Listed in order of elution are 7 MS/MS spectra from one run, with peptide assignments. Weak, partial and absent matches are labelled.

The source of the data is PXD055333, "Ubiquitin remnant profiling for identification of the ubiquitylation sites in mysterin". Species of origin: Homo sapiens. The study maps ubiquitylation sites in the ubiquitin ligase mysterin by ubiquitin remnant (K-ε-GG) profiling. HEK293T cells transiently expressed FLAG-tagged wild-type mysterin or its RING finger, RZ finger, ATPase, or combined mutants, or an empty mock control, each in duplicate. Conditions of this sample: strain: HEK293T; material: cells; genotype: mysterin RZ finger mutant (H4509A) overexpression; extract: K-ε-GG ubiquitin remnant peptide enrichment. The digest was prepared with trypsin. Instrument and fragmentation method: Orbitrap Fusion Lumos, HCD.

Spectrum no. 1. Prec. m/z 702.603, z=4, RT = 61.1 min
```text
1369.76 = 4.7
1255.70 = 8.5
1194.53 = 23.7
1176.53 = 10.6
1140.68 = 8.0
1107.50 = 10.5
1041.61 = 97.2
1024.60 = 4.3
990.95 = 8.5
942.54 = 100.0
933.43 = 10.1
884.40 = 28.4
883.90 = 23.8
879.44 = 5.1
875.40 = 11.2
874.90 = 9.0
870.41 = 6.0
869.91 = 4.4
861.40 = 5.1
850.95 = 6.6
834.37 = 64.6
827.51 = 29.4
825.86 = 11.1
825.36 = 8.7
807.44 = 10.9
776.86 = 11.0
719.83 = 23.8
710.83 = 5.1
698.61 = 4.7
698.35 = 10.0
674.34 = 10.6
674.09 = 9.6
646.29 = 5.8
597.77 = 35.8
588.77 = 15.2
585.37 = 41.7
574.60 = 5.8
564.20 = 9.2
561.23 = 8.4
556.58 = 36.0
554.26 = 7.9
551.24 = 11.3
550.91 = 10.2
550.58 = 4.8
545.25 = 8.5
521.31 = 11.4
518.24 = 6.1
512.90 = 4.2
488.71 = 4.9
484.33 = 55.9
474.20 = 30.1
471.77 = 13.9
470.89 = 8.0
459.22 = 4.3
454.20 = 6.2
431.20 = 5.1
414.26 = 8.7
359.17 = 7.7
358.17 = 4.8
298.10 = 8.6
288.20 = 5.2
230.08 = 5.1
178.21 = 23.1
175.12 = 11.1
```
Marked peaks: y1+ +R 175.12, y2+ +I 288.20, y4+ +PV 484.33, y5+ +T 585.37, y6+ +K[GG] 827.51, y6++ 414.26, y7+ +D 942.54, y7++ 471.77, y8+ +V 1041.61, y8++ 521.31, y9+ +V 1140.68, y10+ +D 1255.70, y11+ +N 1369.76, y13++ +PF 807.44, y14++ +S 850.95, b2+ +HC[Carbamidomethyl] 298.10, b4+ +EH 564.20, b6++ +TK[GG] 454.20, b8+ +SL 1107.50, b8++ 554.26, b9+ +S 1194.53, b9++ 597.77, b10++ +P 646.29, b10+++ 431.20, b11++ +F 719.83, b12++ +N 776.86, b12+++ 518.24, b13++ +D 834.37, b13+++ 556.58, b14++ +V 883.90, b15++ +V 933.43, b16++ +D 990.95, b7-H2O++ 488.71, b8-H2O++ 545.25, b9-H2O+ 1176.53, b9-H2O++ 588.77, b11-H2O++ 710.83, b13-H2O++ 825.36, b13-NH3++ 825.86, b14-H2O++ 874.90, parent-NH3++++ 698.35, internal ND 230.08, internal DK[GG] 358.17, internal PFN 359.17, internal DK[GG]T 459.22, internal PFND 474.20, parent-NH3++++ M+1 698.61, b14-H2O++ M+1 875.40, b14++ M+1 884.40
Possible sequences:
- HC[Carbamidomethyl]EHTK[GG]SLSPFNDVVDK[GG]TPVIR (strong, 90%)
PTMs: carbamidomethylation on C2, a diglycine remnant of ubiquitin on K6 and a diglycine remnant of ubiquitin on K17 | Theoretical neutral mass: 2806.3821 Da | Residues the ladder does not order: H1-C2, E3-H4, T5-K6, S7-L8, P19-V20

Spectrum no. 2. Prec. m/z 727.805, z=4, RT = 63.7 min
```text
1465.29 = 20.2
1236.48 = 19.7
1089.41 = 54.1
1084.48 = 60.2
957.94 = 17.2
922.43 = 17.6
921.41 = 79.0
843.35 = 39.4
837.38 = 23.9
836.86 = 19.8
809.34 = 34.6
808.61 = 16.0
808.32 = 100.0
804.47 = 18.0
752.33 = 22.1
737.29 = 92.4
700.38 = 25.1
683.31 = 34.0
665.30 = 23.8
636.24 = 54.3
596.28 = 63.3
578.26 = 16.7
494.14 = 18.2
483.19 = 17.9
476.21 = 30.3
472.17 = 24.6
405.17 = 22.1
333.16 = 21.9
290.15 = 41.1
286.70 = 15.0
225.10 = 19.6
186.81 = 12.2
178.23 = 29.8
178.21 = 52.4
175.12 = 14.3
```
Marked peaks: y1+ +R 175.12, y2+ +D 290.15, y3+ +D 405.17, y4+ +A 476.21, y5+ +C[Carbamidomethyl] 636.24, y6+ +T 737.29, y7+ +A 808.32, y8+ +L 921.41, y9+ +Y 1084.48, y14++ 836.86, y20+++ 809.34, b2+ +SH 225.10, b5+ +SGN 483.19, b6+ +I 596.28, b7+ +S 683.31, b8+ +C[Carbamidomethyl] 843.35, b10+ +MD 1089.41, b11+ +F 1236.48, b7-H2O+ 665.30, b7-H2O++ 333.16, internal SC[Carbamidomethyl]MD 494.14, internal N[Deamidated]GK[GG]Y 578.26
Possible sequences:
- SHSGNISC[Carbamidomethyl]MDFSSN[Deamidated]GK[GG]YLATC[Carbamidomethyl]ADDR (strong, 90%)
PTMs: carbamidomethylation on C8, deamidation on N14, a diglycine remnant of ubiquitin on K16 and carbamidomethylation on C21 | Theoretical neutral mass: 2907.1858 Da | Residues the ladder does not order: S1-H2, S3-N5, M9-D10, S12-K16

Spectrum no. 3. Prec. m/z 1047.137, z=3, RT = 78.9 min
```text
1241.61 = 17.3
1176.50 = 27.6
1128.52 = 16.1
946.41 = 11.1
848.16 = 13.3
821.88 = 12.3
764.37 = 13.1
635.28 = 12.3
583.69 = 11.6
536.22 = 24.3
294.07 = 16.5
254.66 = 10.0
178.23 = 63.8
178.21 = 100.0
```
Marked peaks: y2+ +C[Carbamidomethyl]D 294.07, y3+ +K[GG] 536.22, y4+ +V 635.28, b10+ 1128.52, b11+ +I 1241.61, b14++ +TNA 764.37
Possible sequences:
- AYHEQLSVAEITNAC[Carbamidomethyl]FEPANQMVK[GG]C[Carbamidomethyl]D (strong, 90%)
PTMs: carbamidomethylation on C15, a diglycine remnant of ubiquitin on K24 and carbamidomethylation on C25 | Theoretical neutral mass: 3138.3845 Da | Cleavage: one end was not made by the enzyme | Residues the ladder does not order: A1-E10, T12-A14, C15-M22, C25-D26

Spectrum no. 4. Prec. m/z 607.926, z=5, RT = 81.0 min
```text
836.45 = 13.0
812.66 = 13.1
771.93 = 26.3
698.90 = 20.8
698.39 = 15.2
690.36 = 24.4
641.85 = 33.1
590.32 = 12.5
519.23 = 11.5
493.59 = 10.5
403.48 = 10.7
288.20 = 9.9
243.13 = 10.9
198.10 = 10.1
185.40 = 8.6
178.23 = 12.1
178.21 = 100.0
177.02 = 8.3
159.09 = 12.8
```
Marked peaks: y2+ +LR 288.20, y10++ 641.85, y11++ +L 698.39, y12++ +F 771.93, b9++ 590.32, Imm-W 159.09
Possible sequences:
- C[Carbamidomethyl]QLK[GG]HTIALWQFLSAHK[GG]SEQLLR (very weak, 35%)
- another sequence or form (moderate, 65%)

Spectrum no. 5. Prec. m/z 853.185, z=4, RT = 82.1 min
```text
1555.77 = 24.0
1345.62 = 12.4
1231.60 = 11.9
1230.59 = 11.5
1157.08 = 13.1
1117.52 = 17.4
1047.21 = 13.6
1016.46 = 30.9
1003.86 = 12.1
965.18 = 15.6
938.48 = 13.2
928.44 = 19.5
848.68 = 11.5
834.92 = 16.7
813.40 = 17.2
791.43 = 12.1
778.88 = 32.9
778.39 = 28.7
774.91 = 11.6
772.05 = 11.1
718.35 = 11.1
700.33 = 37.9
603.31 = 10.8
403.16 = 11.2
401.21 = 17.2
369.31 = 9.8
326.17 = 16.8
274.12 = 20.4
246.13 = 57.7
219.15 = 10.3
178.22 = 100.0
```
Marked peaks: y10+ 1016.46, y11+ +T 1117.52, y12+ +L 1230.59, y13+ +D 1345.62, y15+ +PL 1555.77, y15++ 778.39, y16++ +L 834.92, b2+ +C[Carbamidomethyl]L 274.12, b3+ +E 403.16, b13-NH3++ 813.40, a2+ 246.13, parent-H2O++++ 848.68, internal PLD 326.17, y15++ M+1 778.88
Possible sequences:
- C[Carbamidomethyl]LEN[Deamidated]GNLK[GG]EKDILVLPLDLTDTGSHEAATK (moderate, 70%)
- C[Carbamidomethyl]LENGN[Deamidated]LK[GG]EKDILVLPLDLTDTGSHEAATK (very weak, 15%)
- another sequence or form (very weak, 15%)

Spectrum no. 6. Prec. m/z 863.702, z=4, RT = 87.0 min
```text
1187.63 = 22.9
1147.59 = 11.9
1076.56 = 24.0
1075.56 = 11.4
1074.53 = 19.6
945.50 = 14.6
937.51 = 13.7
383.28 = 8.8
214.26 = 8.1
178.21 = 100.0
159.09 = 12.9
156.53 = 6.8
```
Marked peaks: y8+ 945.50, y9+ +E 1074.53, y10+ +L 1187.63, b10+ 1076.56, b11+ +A 1147.59, Imm-W 159.09
Possible sequences:
- IQELAHELAAAK[GG]ATTSTNWILESQNINELK at M+1 (weak, 60%)
- another sequence or form (weak, 40%)

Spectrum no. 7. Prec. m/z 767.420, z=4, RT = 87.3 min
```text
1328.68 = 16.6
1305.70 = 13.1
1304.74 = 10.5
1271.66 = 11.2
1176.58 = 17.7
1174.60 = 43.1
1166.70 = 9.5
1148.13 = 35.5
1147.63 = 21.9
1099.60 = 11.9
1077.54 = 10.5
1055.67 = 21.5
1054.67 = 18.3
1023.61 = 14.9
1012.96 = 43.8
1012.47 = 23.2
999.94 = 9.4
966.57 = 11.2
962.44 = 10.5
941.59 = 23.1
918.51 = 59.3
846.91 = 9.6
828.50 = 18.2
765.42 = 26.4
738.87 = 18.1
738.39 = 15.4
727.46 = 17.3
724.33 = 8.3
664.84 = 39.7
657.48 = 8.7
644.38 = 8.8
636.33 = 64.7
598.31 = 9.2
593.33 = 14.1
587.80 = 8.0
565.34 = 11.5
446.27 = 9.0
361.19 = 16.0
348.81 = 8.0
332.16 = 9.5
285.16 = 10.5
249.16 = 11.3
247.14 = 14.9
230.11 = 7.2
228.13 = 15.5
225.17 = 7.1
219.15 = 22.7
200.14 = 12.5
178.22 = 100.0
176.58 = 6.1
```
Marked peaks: y9+ 1077.54, y10+ +P 1174.60, y10++ 587.80, y11+ +P 1271.66, y11++ 636.33, y12+ +G 1328.68, y12++ 664.84, y13++ +F 738.39, y20++ 1147.63, y20+++ 765.42, b2+ +FV 247.14, b3+ +N 361.19, b6+ +LGI 644.38, a2+ 219.15, internal NLG 285.16, y20++ M+1 1148.13
Possible sequences:
- FVNLGIEPPK[GG]GVLLFGPPGTGK[GG]TLC[Carbamidomethyl]AR (very weak, 30%)
- another sequence or form (moderate, 70%)